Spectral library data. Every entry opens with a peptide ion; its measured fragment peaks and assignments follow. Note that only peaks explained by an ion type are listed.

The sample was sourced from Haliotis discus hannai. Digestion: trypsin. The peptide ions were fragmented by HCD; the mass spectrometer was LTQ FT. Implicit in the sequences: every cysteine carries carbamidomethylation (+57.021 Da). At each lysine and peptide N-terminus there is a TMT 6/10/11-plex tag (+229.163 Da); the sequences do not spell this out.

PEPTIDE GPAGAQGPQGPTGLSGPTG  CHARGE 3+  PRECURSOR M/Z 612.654
159.076 14 y2-H2O
226.118 26 PAG internal
230.170 100 cleaved tag
256.129 39 y3-H2O
274.139 39 y3
283.140 22 QGP internal
287.191 17 b1
313.150 20 y4-H2O
455.281 24 b3
512.303 85 b4
555.345 30 a5
583.340 65 b5
683.403 19 a6
711.398 68 b6
768.419 56 b7
993.530 25 b9
1050.552 14 b10
Probability: 0.99